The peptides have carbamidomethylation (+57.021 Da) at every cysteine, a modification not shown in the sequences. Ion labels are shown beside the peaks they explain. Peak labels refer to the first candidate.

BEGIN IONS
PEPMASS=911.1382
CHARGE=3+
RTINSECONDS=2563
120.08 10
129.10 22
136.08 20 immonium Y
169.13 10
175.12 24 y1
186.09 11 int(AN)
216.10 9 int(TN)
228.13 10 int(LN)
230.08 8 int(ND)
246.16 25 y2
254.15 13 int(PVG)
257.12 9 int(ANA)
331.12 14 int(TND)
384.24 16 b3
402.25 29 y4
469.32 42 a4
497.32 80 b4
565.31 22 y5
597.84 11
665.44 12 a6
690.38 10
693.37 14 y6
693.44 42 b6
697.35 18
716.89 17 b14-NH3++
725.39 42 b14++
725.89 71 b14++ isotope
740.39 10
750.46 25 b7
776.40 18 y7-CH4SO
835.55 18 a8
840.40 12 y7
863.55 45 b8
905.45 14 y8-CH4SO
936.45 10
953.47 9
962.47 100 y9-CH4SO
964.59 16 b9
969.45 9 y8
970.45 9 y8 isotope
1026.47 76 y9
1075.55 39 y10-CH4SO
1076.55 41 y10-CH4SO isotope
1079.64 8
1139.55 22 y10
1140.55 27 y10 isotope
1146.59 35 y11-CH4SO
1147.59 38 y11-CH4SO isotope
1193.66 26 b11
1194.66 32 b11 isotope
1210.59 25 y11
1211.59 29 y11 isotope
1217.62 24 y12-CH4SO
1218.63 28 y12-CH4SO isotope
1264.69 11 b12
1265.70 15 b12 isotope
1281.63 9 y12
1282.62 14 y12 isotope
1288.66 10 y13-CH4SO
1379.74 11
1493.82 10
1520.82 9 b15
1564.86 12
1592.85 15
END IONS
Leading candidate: RLNIPVGLTNDANAAAIGEM(ox)QYGVAR selected as M+1
Assignment confidence: fairly confident, 90%
Molecular formula: C116H192N36O38S
Explained intensity: 89%
Bonds covered: 19 of 25
Order not fixed by the main ion series: R1-N3, P5-V6, N10-D11, N13-A14, G23-V24

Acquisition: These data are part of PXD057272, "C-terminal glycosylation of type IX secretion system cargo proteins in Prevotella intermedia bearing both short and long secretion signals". This sample is of Prevotella intermedia ATCC 25611 = DSM 20706 origin. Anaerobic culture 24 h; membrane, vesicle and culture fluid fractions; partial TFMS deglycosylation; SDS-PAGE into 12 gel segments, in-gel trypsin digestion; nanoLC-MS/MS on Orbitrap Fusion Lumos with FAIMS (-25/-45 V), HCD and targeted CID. Recorded for this sample: strain: ATCC 25611; medium: brain-heart infusion and tryptic soy broth with hemin, vitamin K and cysteine; time: 24 h growth. The enzyme used for digestion was trypsin. Data were collected on Orbitrap Fusion Lumos.